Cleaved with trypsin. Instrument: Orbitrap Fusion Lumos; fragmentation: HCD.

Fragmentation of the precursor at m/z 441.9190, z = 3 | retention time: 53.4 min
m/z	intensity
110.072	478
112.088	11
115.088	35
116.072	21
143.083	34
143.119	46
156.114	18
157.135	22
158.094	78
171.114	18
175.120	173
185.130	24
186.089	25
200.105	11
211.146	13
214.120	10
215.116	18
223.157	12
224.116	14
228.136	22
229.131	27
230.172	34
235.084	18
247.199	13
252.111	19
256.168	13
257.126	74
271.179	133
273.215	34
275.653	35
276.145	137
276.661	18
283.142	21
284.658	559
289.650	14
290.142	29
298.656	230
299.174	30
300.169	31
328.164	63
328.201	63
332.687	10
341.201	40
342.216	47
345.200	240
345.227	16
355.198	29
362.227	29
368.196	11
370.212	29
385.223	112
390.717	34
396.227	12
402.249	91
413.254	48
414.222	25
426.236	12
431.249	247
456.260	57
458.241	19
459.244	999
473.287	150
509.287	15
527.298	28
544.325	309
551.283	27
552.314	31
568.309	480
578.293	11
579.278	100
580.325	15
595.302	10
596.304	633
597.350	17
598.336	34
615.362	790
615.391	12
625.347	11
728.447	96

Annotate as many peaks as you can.
y1 +R 175.120
y3 +GI 345.227
y4 +G 402.249
y5 +A 473.287
y6 +A 544.325
y7 +A 615.362
y8 +I 728.447
b1 +(tmt)-D 345.200
b2 +N 459.244
b3 +H 596.304
b3^2 298.656
b4^2 +I 355.198
b5^2 +A 390.717
b6^2 +A 426.236
y1-NH3 158.094
y2-NH3 271.179
y3-NH3 328.201
y4-NH3 385.223
y5-NH3 456.260
y6-NH3 527.298
y7-NH3 598.336
b3-H2O 578.293
b3-NH3 579.278
b3-H2O^2 289.650
b3-NH3^2 290.142
a2 431.249
a3 568.309
internal AA-CO 115.088
internal AA 143.083
internal GI-CO 143.119
internal IA-CO 157.135
internal GI 171.114
internal IA 185.130
internal AGG 186.089
internal AAG 200.105
internal AAA 214.120
internal NH-CO 224.116
internal GGI 228.136
internal NH 252.111
internal IAA 256.168
internal AAGG 257.126
internal AGGI 299.174
imm(H) 110.072
imm(R-NH3) 112.088
cleaved tag 230.172

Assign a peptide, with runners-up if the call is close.
(tmt)-DNHIAAAGGIR [confident]

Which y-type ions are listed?
y1, y3, y4, y5, y6, y7 and y8.

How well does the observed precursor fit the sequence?
Referenced to the computed m/z of 441.9159, the error is +7.1 ppm.

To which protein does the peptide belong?
Probable nicotinate-nucleotide pyrophosphorylase [carboxylating] (Dhaf_0158, B8FZE3), residues 165 to 175.

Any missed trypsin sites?
No missed sites.